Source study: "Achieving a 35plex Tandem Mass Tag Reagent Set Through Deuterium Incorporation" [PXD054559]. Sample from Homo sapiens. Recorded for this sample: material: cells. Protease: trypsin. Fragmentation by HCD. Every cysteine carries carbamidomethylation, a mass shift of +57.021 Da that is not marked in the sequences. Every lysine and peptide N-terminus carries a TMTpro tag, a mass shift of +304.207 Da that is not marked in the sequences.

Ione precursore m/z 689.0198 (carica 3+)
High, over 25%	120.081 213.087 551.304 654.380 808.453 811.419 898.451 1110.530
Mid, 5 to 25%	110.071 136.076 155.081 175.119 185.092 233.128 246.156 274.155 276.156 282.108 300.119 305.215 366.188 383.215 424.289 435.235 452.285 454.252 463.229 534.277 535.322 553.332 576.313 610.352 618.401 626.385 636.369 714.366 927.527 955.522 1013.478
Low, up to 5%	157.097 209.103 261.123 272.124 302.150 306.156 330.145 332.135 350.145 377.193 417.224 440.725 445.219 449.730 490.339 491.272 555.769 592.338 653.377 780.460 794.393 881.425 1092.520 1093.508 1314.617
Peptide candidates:
- FTTPGFPDSPYPAHAR, confident
Mods: only the fixed ones
Chemical formula: C90[13C]7H138N22[15N]2O26
Share of listed intensity explained: 88%
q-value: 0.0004
Protein: Suppressor of tumorigenicity 14 protein (ST14, Q9Y5Y6)
Position in protein: 228-243
Protein's organism: Homo sapiens
Measured neutral mass: 2064.038 Da
Order taken from the database: none
Labelled peaks: 120.081 imm(F); 551.304 y5; 811.419 y7; 808.453 b5; 898.451 y8; 654.380 b3; 1110.530 y10; 213.087 internal PD; 553.332 b2; 1013.478 y9; 452.285 b1; 636.369 b3-18; 155.081 internal PG; 927.527 a6; 300.119 internal PDS; 955.522 b6; 714.366 y6; 185.092 internal SP; 534.277 y5-17; 233.128 internal PY-28; 110.071 imm(H); 175.119 y1; 136.076 imm(Y); 626.385 a3; 535.322 b2-18; 276.156 y5^2+; 366.188 y3-17; 454.252 y4; 424.289 a1; 282.108 internal PDS-18; 305.215 tag ion; 383.215 y3; 246.156 y2; 794.393 y7-17; 780.460 a5; 302.150 internal PGF; 261.123 internal PY; 1093.508 y10-17; 881.425 y8-17; 157.097 internal SP-28; 449.730 y8^2+; 1092.520 y10-18; 306.156 internal PAH; 209.103 internal AH; 377.193 internal PAHA; 555.769 y10^2+; 440.725 y8-18^2+; 1314.617 y12